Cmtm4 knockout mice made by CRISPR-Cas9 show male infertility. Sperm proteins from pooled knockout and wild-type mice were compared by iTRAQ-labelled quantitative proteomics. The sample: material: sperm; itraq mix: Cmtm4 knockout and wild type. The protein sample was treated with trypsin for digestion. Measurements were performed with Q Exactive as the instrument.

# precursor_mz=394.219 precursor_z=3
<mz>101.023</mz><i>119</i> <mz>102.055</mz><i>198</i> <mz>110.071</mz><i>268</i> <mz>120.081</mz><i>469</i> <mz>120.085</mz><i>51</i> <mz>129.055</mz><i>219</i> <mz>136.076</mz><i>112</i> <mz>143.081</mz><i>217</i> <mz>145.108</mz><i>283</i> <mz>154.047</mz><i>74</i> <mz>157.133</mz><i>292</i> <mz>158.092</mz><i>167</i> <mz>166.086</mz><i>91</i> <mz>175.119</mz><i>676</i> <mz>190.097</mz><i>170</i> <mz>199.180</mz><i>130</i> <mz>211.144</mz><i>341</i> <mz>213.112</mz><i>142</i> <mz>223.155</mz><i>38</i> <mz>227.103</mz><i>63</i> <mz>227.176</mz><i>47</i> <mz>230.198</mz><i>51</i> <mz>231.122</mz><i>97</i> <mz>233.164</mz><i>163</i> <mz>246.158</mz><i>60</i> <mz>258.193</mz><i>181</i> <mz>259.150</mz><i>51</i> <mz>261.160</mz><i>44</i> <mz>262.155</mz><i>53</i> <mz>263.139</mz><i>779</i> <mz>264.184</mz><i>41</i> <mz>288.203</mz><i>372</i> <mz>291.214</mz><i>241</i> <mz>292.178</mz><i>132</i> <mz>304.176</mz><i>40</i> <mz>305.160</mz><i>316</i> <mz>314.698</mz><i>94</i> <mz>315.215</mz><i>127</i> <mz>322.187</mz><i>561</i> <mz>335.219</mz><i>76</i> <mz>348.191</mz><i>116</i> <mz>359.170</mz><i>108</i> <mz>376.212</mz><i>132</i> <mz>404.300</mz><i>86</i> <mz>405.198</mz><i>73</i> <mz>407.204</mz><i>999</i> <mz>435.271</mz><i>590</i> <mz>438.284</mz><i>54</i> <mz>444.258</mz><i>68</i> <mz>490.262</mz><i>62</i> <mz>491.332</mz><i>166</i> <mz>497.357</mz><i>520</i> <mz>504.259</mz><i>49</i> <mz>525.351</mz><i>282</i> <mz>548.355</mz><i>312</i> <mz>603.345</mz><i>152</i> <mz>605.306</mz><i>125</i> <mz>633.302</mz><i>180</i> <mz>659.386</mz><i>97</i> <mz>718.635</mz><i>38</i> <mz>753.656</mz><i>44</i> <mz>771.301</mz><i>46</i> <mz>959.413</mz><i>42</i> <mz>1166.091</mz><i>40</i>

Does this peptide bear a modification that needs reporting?
Yes. To report: an iTRAQ 4-plex tag on the N-terminus.

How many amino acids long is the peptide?
A total of 8 residues.

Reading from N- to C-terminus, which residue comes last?
The residue is arginine (R).

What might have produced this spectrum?
[iTRAQ4plex]-FDPELLFR
Reliability: 99%

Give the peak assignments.
102.055 E immonium, 120.081 F immonium, 145.108 intact tag, 158.092 y1-NH3, 175.119 y1, 264.184 a1, 292.178 b1, 304.176 y2-H2O, 305.160 y2-NH3, 322.187 y2, 407.204 b2, 435.271 y3, 504.259 b3, 548.355 y4, 605.306 a4, 633.302 b4, 659.386 y5-H2O